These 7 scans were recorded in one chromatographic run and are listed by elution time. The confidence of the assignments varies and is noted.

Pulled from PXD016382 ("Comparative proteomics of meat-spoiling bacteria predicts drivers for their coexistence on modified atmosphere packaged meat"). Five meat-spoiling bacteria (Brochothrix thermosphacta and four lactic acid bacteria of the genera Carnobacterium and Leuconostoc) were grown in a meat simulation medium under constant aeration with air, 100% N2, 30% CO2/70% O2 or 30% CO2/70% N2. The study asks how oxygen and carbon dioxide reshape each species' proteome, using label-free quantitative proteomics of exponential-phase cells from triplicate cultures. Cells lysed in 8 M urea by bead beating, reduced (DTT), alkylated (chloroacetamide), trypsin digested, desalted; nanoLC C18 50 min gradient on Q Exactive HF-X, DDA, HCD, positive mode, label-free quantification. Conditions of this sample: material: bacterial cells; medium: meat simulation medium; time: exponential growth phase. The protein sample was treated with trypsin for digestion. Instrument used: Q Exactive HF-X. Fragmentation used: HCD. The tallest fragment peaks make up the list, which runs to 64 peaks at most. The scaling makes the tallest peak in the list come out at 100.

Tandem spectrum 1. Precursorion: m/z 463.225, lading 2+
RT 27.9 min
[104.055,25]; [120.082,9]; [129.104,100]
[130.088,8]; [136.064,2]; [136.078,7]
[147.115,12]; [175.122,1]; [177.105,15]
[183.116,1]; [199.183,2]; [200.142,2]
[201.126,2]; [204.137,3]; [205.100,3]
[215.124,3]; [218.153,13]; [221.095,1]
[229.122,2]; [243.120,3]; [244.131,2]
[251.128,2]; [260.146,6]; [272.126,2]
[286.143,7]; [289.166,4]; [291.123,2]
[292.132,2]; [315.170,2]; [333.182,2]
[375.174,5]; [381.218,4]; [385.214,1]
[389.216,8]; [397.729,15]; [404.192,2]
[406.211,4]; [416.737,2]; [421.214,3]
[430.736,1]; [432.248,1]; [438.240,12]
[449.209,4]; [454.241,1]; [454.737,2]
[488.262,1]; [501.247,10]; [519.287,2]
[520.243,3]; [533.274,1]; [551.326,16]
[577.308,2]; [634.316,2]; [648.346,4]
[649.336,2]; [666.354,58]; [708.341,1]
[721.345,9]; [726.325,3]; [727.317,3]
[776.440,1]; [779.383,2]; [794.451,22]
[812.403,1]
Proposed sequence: GFSN[+0.9840]SVEGK (95%)
Formula: C39H60N10O16 | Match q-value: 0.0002 | Residues the ladder does not order: G1-F2
Annotation:
[104.055,25] <?>; [120.082,9] <imm(F)>; [129.104,100] <y1-H2O>
[130.088,8] <y1-NH3>; [136.064,2] <?>; [136.078,7] <?>
[147.115,12] <y1>; [175.122,1] <?>; [177.105,15] <a2>
[183.116,1] <?>; [199.183,2] <?>; [200.142,2] <?>
[201.126,2] <?>; [204.137,3] <y2>; [205.100,3] <b2>
[215.124,3] <?>; [218.153,13] <?>; [221.095,1] <?>
[229.122,2] <?>; [243.120,3] <?>; [244.131,2] <?>
[251.128,2] <?>; [260.146,6] <y5²⁺>; [272.126,2] <?>
[286.143,7] <?>; [289.166,4] <?>; [291.123,2] <?>
[292.132,2] <b3>; [315.170,2] <y3-H2O>; [333.182,2] <y3>
[375.174,5] <?>; [381.218,4] <?>; [385.214,1] <?>
[389.216,8] <?>; [397.729,15] <?>; [404.192,2] <?>
[406.211,4] <?>; [416.737,2] <?>; [421.214,3] <?>
[430.736,1] <?>; [432.248,1] <y4>; [438.240,12] <?>
[449.209,4] <?>; [454.241,1] <?>; [454.737,2] <?>
[488.262,1] <?>; [501.247,10] <?>; [519.287,2] <y5>
[520.243,3] <?>; [533.274,1] <?>; [551.326,16] <?>
[577.308,2] <?>; [634.316,2] <y6>; [648.346,4] <?>
[649.336,2] <?>; [666.354,58] <?>; [708.341,1] <?>
[721.345,9] <y7>; [726.325,3] <?>; [727.317,3] <?>
[776.440,1] <?>; [779.383,2] <?>; [794.451,22] <?>
[812.403,1] <?>

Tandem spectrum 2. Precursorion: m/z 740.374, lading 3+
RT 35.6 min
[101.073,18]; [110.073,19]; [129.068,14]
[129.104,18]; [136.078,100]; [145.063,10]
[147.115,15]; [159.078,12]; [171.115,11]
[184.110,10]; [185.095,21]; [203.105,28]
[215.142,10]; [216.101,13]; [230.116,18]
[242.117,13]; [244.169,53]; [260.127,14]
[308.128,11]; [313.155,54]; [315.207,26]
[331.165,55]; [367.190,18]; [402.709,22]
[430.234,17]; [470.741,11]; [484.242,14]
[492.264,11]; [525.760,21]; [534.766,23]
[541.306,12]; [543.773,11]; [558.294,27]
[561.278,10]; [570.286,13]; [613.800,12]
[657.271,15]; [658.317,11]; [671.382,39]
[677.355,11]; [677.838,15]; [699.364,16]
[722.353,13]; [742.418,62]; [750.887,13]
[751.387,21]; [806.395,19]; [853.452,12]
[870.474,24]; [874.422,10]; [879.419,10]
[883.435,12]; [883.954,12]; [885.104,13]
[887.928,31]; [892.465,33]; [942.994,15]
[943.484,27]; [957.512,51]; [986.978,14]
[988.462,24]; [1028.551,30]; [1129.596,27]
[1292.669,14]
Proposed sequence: AGTM[+57.0215]TTVHAYTASQALQDAPK (25%); else AGTMTTVH[+57.0215]AYTASQALQDAPK (10%); else [+57.0215]-AGTMTTVHAYTASQALQDAPK (10%)
Positional isomers that this scan does not fully resolve.
Annotation for the first candidate:
[101.073,18] <a2>; [110.073,19] <imm(H)>; [129.068,14] <b2>
[129.104,18] <y1-H2O>; [136.078,100] <imm(Y)>; [145.063,10] <?>
[147.115,15] <y1>; [159.078,12] <GT internal>; [171.115,11] <?>
[184.110,10] <?>; [185.095,21] <TT-H2O internal>; [203.105,28] <TT internal>
[215.142,10] <?>; [216.101,13] <SQ internal>; [230.116,18] <b3>
[242.117,13] <TAS-H2O internal>; [244.169,53] <y2>; [260.127,14] <TAS internal>
[308.128,11] <?>; [313.155,54] <?>; [315.207,26] <y3>
[331.165,55] <?>; [367.190,18] <?>; [402.709,22] <?>
[430.234,17] <y4>; [470.741,11] <y9-NH3²⁺>; [484.242,14] <?>
[492.264,11] <?>; [525.760,21] <?>; [534.766,23] <?>
[541.306,12] <?>; [543.773,11] <?>; [558.294,27] <y5>
[561.278,10] <?>; [570.286,13] <?>; [613.800,12] <?>
[657.271,15] <?>; [658.317,11] <?>; [671.382,39] <y6>
[677.355,11] <?>; [677.838,15] <?>; [699.364,16] <?>
[722.353,13] <?>; [742.418,62] <y7>; [750.887,13] <y14²⁺>
[751.387,21] <y14²⁺ isotope>; [806.395,19] <?>; [853.452,12] <y8-NH3>
[870.474,24] <y8>; [874.422,10] <?>; [879.419,10] <?>
[883.435,12] <?>; [883.954,12] <?>; [885.104,13] <?>
[887.928,31] <?>; [892.465,33] <y17-H2O²⁺>; [942.994,15] <?>
[943.484,27] <?>; [957.512,51] <y9>; [986.978,14] <y18-NH3²⁺>
[988.462,24] <b19²⁺>; [1028.551,30] <y10>; [1129.596,27] <y11>
[1292.669,14] <y12>

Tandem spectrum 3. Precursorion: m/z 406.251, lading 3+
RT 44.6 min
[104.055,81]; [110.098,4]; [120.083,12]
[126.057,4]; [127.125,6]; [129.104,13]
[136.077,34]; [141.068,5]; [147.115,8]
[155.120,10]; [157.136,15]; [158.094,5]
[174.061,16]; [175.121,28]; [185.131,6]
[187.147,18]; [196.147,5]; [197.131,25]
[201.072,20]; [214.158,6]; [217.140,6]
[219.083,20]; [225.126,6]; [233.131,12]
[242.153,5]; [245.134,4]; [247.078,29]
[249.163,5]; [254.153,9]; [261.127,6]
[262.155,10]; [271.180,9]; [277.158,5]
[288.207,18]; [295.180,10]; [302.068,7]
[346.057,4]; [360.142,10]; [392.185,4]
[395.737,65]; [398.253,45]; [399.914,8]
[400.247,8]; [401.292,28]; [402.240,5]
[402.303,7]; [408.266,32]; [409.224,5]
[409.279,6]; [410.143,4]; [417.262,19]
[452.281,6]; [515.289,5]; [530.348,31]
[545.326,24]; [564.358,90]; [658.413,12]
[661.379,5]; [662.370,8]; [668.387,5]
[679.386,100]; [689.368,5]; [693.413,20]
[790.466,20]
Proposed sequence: QLALPYINRK via the M+1 peak (99%)
Formula: C56H94N16O14 | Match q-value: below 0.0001 | Residues the ladder does not order: Q1-L2, N8-R9
Annotation:
[104.055,81] <?>; [110.098,4] <?>; [120.083,12] <?>
[126.057,4] <?>; [127.125,6] <?>; [129.104,13] <y1-H2O>
[136.077,34] <imm(Y)>; [141.068,5] <?>; [147.115,8] <y1>
[155.120,10] <?>; [157.136,15] <?>; [158.094,5] <?>
[174.061,16] <?>; [175.121,28] <?>; [185.131,6] <?>
[187.147,18] <?>; [196.147,5] <?>; [197.131,25] <?>
[201.072,20] <?>; [214.158,6] <a2>; [217.140,6] <?>
[219.083,20] <?>; [225.126,6] <b2-NH3>; [233.131,12] <?>
[242.153,5] <b2>; [245.134,4] <?>; [247.078,29] <?>
[249.163,5] <?>; [254.153,9] <?>; [261.127,6] <?>
[262.155,10] <?>; [271.180,9] <?>; [277.158,5] <?>
[288.207,18] <?>; [295.180,10] <b3-H2O>; [302.068,7] <?>
[346.057,4] <?>; [360.142,10] <?>; [392.185,4] <?>
[395.737,65] <y6²⁺>; [398.253,45] <?>; [399.914,8] <precursor-H2O³⁺>
[400.247,8] <precursor-H2O³⁺ isotope>; [401.292,28] <?>; [402.240,5] <?>
[402.303,7] <?>; [408.266,32] <b4-H2O>; [409.224,5] <?>
[409.279,6] <?>; [410.143,4] <?>; [417.262,19] <y3>
[452.281,6] <y7²⁺>; [515.289,5] <?>; [530.348,31] <y4>
[545.326,24] <?>; [564.358,90] <?>; [658.413,12] <?>
[661.379,5] <?>; [662.370,8] <?>; [668.387,5] <b6-H2O>
[679.386,100] <?>; [689.368,5] <?>; [693.413,20] <y5>
[790.466,20] <y6>

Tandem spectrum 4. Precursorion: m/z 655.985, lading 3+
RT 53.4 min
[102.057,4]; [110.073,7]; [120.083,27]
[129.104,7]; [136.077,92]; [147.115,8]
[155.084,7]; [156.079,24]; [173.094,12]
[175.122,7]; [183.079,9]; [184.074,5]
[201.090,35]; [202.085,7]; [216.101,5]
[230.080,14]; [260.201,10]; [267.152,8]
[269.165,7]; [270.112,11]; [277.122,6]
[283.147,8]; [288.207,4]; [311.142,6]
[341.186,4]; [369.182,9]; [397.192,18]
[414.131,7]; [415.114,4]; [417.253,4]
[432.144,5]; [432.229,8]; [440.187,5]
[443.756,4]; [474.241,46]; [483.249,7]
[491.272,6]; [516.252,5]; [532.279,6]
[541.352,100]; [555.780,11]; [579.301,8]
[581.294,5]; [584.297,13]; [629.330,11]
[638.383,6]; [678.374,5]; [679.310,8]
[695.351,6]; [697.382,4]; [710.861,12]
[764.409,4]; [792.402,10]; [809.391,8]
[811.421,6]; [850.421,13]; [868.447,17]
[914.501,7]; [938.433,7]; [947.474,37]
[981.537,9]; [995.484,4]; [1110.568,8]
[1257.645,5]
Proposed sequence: NDDSIYFELGNITHNGR via the M+1 peak (99%)
Formula: C84H125N25O30 | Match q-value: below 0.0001 | Residues the ladder does not order: N1-D2, D3-S4, H14-G16
Annotation:
[102.057,4] <imm(E)>; [110.073,7] <imm(H)>; [120.083,27] <imm(F)>
[129.104,7] <?>; [136.077,92] <imm(Y)>; [147.115,8] <?>
[155.084,7] <?>; [156.079,24] <?>; [173.094,12] <?>
[175.122,7] <y1>; [183.079,9] <?>; [184.074,5] <?>
[201.090,35] <?>; [202.085,7] <a2>; [216.101,5] <?>
[230.080,14] <b2>; [260.201,10] <?>; [267.152,8] <?>
[269.165,7] <?>; [270.112,11] <?>; [277.122,6] <?>
[283.147,8] <?>; [288.207,4] <?>; [311.142,6] <?>
[341.186,4] <?>; [369.182,9] <?>; [397.192,18] <?>
[414.131,7] <b4-H2O>; [415.114,4] <b4-NH3>; [417.253,4] <?>
[432.144,5] <b4>; [432.229,8] <?>; [440.187,5] <YFE internal>
[443.756,4] <?>; [474.241,46] <?>; [483.249,7] <y4>
[491.272,6] <y9²⁺>; [516.252,5] <?>; [532.279,6] <?>
[541.352,100] <?>; [555.780,11] <?>; [579.301,8] <?>
[581.294,5] <?>; [584.297,13] <y5>; [629.330,11] <y11²⁺>
[638.383,6] <?>; [678.374,5] <?>; [679.310,8] <?>
[695.351,6] <?>; [697.382,4] <y6>; [710.861,12] <y12²⁺>
[764.409,4] <?>; [792.402,10] <?>; [809.391,8] <?>
[811.421,6] <y7>; [850.421,13] <?>; [868.447,17] <y8>
[914.501,7] <?>; [938.433,7] <?>; [947.474,37] <?>
[981.537,9] <y9>; [995.484,4] <?>; [1110.568,8] <y10>
[1257.645,5] <y11>

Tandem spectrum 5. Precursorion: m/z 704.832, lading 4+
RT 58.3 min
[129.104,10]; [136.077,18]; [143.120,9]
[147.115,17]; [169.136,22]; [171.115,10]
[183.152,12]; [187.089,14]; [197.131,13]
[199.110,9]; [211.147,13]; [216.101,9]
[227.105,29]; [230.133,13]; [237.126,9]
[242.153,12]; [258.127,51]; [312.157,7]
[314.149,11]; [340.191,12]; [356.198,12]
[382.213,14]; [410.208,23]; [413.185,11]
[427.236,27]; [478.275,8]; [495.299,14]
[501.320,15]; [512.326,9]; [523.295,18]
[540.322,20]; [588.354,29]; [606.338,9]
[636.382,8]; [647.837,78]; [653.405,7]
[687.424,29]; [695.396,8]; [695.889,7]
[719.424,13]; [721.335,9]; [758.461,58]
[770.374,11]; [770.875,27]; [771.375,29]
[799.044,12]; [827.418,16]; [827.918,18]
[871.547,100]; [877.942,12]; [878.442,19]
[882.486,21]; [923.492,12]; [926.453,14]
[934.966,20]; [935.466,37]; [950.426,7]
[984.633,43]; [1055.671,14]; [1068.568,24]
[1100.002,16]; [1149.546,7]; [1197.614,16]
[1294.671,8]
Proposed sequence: AWYPVDAIDESIHEIDDDDDTPKR via the M+1 peak (55%)
Annotation:
[129.104,10] <?>; [136.077,18] <imm(Y)>; [143.120,9] <?>
[147.115,17] <?>; [169.136,22] <?>; [171.115,10] <?>
[183.152,12] <?>; [187.089,14] <?>; [197.131,13] <?>
[199.110,9] <?>; [211.147,13] <?>; [216.101,9] <?>
[227.105,29] <?>; [230.133,13] <a2>; [237.126,9] <?>
[242.153,12] <?>; [258.127,51] <b2>; [312.157,7] <?>
[314.149,11] <?>; [340.191,12] <?>; [356.198,12] <?>
[382.213,14] <?>; [410.208,23] <?>; [413.185,11] <?>
[427.236,27] <?>; [478.275,8] <?>; [495.299,14] <?>
[501.320,15] <y4>; [512.326,9] <?>; [523.295,18] <?>
[540.322,20] <?>; [588.354,29] <?>; [606.338,9] <?>
[636.382,8] <?>; [647.837,78] <?>; [653.405,7] <?>
[687.424,29] <?>; [695.396,8] <?>; [695.889,7] <?>
[719.424,13] <?>; [721.335,9] <?>; [758.461,58] <?>
[770.374,11] <?>; [770.875,27] <?>; [771.375,29] <?>
[799.044,12] <y21³⁺>; [827.418,16] <?>; [827.918,18] <?>
[871.547,100] <?>; [877.942,12] <?>; [878.442,19] <?>
[882.486,21] <?>; [923.492,12] <?>; [926.453,14] <?>
[934.966,20] <?>; [935.466,37] <?>; [950.426,7] <y16²⁺>
[984.633,43] <?>; [1055.671,14] <?>; [1068.568,24] <?>
[1100.002,16] <y19²⁺>; [1149.546,7] <y20²⁺>; [1197.614,16] <?>
[1294.671,8] <?>

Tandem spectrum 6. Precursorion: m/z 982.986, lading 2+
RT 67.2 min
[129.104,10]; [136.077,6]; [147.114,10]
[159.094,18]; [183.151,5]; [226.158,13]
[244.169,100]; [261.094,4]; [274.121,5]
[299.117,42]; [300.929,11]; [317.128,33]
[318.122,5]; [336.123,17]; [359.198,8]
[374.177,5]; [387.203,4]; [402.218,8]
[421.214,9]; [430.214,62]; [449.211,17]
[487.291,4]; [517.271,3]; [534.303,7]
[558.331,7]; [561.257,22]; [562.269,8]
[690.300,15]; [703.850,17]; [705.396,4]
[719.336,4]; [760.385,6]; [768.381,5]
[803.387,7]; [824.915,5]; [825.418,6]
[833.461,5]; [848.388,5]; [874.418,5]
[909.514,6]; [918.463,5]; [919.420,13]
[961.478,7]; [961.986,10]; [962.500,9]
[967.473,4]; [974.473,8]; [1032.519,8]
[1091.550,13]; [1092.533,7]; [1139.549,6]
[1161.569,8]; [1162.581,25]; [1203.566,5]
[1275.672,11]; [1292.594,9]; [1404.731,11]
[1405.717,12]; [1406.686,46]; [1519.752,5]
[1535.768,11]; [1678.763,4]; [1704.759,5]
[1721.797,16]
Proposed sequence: [+43.0058]-SWLMELAEEQFAKDPK (90%)
Formula: C88H133N21O28S | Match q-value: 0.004 | Protein: Decarboxylating 6-phosphogluconate dehydrogenase (gnd, A0AB35G114) | Residues the ladder does not order: S1-W2
Annotation:
[129.104,10] <y1-H2O>; [136.077,6] <?>; [147.114,10] <y1>
[159.094,18] <imm(W)>; [183.151,5] <?>; [226.158,13] <y2-H2O>
[244.169,100] <y2>; [261.094,4] <ME internal>; [274.121,5] <?>
[299.117,42] <b2-H2O>; [300.929,11] <?>; [317.128,33] <b2>
[318.122,5] <?>; [336.123,17] <?>; [359.198,8] <y3>
[374.177,5] <LME internal>; [387.203,4] <?>; [402.218,8] <a3>
[421.214,9] <?>; [430.214,62] <b3>; [449.211,17] <?>
[487.291,4] <y4>; [517.271,3] <?>; [534.303,7] <?>
[558.331,7] <y5>; [561.257,22] <b4>; [562.269,8] <?>
[690.300,15] <b5>; [703.850,17] <?>; [705.396,4] <y6>
[719.336,4] <?>; [760.385,6] <?>; [768.381,5] <y13²⁺>
[803.387,7] <b6>; [824.915,5] <y14²⁺>; [825.418,6] <y14²⁺ isotope>
[833.461,5] <y7>; [848.388,5] <?>; [874.418,5] <b7>
[909.514,6] <?>; [918.463,5] <?>; [919.420,13] <?>
[961.478,7] <?>; [961.986,10] <?>; [962.500,9] <y8>
[967.473,4] <?>; [974.473,8] <precursor-NH3²⁺>; [1032.519,8] <?>
[1091.550,13] <y9>; [1092.533,7] <?>; [1139.549,6] <?>
[1161.569,8] <?>; [1162.581,25] <y10>; [1203.566,5] <?>
[1275.672,11] <y11>; [1292.594,9] <?>; [1404.731,11] <y12>
[1405.717,12] <?>; [1406.686,46] <?>; [1519.752,5] <?>
[1535.768,11] <y13>; [1678.763,4] <?>; [1704.759,5] <b14-NH3>
[1721.797,16] <b14>

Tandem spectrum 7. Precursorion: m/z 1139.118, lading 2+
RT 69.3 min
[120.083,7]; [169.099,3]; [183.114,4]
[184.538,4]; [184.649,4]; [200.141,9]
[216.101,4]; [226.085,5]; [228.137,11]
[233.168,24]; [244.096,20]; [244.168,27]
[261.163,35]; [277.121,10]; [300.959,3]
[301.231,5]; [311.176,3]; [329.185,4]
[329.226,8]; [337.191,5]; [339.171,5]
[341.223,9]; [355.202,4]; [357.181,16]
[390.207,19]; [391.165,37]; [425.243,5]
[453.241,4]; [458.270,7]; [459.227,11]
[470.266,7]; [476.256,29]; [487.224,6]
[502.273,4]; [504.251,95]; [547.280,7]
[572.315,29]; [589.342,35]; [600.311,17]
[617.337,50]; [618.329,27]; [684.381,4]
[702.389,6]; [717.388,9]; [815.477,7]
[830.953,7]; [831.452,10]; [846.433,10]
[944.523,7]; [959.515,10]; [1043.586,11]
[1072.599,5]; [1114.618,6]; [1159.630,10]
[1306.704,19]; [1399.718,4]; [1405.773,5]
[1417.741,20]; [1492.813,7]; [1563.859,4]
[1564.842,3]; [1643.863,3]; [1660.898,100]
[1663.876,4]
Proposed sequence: none found